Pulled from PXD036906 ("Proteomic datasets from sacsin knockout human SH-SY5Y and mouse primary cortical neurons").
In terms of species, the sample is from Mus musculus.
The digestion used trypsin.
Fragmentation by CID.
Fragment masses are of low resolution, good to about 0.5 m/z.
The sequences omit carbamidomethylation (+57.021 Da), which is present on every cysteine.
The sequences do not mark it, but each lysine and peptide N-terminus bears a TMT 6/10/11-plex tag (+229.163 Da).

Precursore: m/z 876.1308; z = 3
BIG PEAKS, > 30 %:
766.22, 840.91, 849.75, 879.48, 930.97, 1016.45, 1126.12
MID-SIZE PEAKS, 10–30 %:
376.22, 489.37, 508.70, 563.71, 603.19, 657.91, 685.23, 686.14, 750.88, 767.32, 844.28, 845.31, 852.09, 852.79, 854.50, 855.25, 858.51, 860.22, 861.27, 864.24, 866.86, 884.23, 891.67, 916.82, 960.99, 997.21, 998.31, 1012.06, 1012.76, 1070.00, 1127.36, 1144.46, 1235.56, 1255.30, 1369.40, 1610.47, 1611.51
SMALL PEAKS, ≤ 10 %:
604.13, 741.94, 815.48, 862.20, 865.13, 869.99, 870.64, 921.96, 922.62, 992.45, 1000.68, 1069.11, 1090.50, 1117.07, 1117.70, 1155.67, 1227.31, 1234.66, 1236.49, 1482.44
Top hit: YCSMLIEEGGLQHLYNIK
Conf.: 99%
Other candidates: none close
Chemical formula: C112[13C]8H190N26[15N]2O33S2
Theoretical neutral mass: 2625.3701 Da
Share of listed intensity explained: 57%
Source protein: Protein zyg-11 homolog B (Zyg11b, Q3UFS0)
Taxon: Mus musculus
Stretches of unproven order: Y1-L5
Ion assignments:
376.22: y1
489.37: y2
603.19: y3
766.22: y4
879.48: y5
1016.45: y6
508.70: y6²⁺
1144.46: y7
657.91: y9²⁺
750.88: y11²⁺
815.48: y12²⁺
884.23: b5
997.21: b6
1255.30: b8
1369.40: b10
685.23: b10²⁺
1482.44: b11
1610.47: b12
930.97: b14²⁺
1012.76: b15²⁺
1126.12: b17²⁺
998.31: y6-H2O
921.96: b14-H2O²⁺
1117.07: b17-H2O²⁺
1227.31: a8
686.14: y10²⁺ or y16-H2O³⁺
869.99: precursor-H2O³⁺
604.13: y3 M+1
767.32: y4 M+1
1611.51: b12 M+1